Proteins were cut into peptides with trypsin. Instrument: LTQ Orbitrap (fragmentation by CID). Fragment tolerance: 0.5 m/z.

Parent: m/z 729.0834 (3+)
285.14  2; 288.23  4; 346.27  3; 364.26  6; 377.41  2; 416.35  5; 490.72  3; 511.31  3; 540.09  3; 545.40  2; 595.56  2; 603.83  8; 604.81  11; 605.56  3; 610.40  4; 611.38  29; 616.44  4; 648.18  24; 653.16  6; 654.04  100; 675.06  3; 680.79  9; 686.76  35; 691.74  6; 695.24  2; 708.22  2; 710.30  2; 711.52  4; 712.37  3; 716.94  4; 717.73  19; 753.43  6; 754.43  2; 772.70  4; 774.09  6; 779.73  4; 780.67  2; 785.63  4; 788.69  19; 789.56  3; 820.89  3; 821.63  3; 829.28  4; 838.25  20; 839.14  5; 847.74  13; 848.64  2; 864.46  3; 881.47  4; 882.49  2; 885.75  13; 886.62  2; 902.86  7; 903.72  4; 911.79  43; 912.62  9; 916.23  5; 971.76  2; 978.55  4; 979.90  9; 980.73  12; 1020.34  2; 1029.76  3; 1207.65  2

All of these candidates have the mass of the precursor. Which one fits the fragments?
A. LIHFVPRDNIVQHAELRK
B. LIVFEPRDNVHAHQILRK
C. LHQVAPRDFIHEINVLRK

Select A (LIHFVPRDNIVQHAELRK). Totals of matched b and y ions: 25 for A, 5 for B and 4 for C.

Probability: 0.99
Annotation: 416.35 is y3 | 545.40 is y4 | 616.44 is y5 | 753.43 is y6 | 881.47 is y7 | 980.73 is y8 | 1207.65 is y10 | 604.81 is y10 2+ | 788.69 is y13 2+ | 838.25 is y14 2+ | 911.79 is y15 2+ | 979.90 is y16 2+ | 654.04 is y16 3+ | 364.26 is b3 | 511.31 is b4 | 610.40 is b5 | 978.55 is b8 | 716.94 is b12 2+ | 785.63 is b13 2+ | 885.75 is b15 2+ | 1020.34 is b17 2+ | 680.79 is b17 3+ | 864.46 is y7-NH3 | 346.27 is b3-H2O | 754.43 is y6 M+1 | 882.49 is y7 M+1